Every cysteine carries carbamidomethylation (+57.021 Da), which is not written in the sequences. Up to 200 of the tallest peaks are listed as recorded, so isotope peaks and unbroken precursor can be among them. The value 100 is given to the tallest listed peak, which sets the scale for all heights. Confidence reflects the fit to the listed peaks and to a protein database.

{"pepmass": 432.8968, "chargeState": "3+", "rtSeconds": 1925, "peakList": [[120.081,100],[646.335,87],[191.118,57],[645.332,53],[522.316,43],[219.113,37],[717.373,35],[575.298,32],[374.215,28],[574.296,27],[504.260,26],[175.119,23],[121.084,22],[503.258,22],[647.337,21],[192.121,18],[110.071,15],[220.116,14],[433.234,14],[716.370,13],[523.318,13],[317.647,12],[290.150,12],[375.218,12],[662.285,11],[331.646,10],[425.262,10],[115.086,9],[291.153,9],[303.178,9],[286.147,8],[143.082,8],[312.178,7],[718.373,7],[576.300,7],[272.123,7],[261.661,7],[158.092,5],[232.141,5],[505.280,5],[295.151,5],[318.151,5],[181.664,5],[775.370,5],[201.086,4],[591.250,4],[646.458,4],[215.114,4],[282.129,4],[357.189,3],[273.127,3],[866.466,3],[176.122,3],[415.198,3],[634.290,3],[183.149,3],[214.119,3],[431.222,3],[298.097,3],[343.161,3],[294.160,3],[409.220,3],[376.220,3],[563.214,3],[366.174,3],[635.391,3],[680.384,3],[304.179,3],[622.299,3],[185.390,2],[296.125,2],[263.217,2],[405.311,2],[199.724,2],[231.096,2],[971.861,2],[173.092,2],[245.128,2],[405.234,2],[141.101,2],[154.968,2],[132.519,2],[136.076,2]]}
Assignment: VGHHCALPLHR
Confidence in the match: 0.99
Modified residues: only the fixed ones; Chemical formula: C56H89N21O13S; Monoisotopic mass: 1295.6669 Da; Precursor mass error: +1.3 ppm; Matched intensity: 18%; Backbone bonds with an ion: 8 of 10; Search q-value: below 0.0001; Organism: Mycobacterium tuberculosis
Explained peaks:
110.071	imm(H)
158.092	y1-NH3
175.119	y1
176.122	y1 13C
261.661	y4^2+
294.160	b3
295.151	y2-NH3
296.125	b5^2+
312.178	y2
331.646	b6^2+
425.262	y3
431.222	b4
522.316	y4
523.318	y4 13C
591.250	b5
634.290	a6
635.391	y5
662.285	b6
775.370	b7
866.466	y7
Probably co-isolated: FAAAEAAGR/2 at m/z 432.22, with b2 219.113, y2 232.141, b3 290.150, y3 303.178, y4 374.215, y5 503.258, y6 574.296, y7 645.332, y8 716.370

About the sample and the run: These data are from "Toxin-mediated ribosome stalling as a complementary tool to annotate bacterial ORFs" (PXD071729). Species sampled: Mycobacterium tuberculosis H37Rv. Protein cleavage by trypsin. Run on Orbitrap Eclipse.